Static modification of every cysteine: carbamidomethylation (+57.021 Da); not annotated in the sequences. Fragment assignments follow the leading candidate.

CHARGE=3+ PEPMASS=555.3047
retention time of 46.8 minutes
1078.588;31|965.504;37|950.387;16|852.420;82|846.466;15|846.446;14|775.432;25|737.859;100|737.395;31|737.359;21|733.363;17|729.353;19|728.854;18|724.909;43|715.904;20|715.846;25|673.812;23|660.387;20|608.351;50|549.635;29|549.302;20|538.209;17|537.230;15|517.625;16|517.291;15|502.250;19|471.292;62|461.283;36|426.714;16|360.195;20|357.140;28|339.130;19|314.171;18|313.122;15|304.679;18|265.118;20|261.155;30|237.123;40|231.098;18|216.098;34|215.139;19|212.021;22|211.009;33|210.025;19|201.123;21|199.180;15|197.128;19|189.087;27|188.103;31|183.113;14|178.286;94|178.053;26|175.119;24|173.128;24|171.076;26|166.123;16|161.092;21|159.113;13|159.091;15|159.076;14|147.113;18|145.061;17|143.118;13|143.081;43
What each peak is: 147.113 y1; 188.103 a2; 216.098 b2; 304.679 y5^2; 360.195 y6-18^2; 426.714 y7^2; 461.283 y4; 517.291 y13^3; 517.625 y13^3 iso1; 549.302 precursor-18^3; 549.635 precursor-17^3; 608.351 y5; 660.387 y11^2; 715.904 y12-18^2; 724.909 y12^2; 737.395 y6; 775.432 y13^2; 852.420 y7; 965.504 y8; 1078.588 y9
Best match: NTELKLIDEFGRTK
Confidence: 0.99
PTMs: none | Precursor error: -1.1 ppm | Matched intensity: 35% | Bonds covered: 10 of 13 | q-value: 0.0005 | Protein: DNA-directed RNA polymerase subunit beta' (rpoC, P0A8T8) | Location: 979-992 | Species: Escherichia coli | Order taken from the database: L4-K5, G11-T13

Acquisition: Species sampled: Escherichia coli. The sample: run type: fraction series; strain: K12; material: affinity pull-down eluate from cell lysate; genotype: SPA-tagged rpoB; treatment: anti-FLAG pull-down, bait RpoB; extract: sulfo-SDA crosslinked tryptic peptides, peptide size exclusion fraction; fraction: SEC fraction 10. The digestion used trypsin. The instrument used was Orbitrap Fusion Lumos.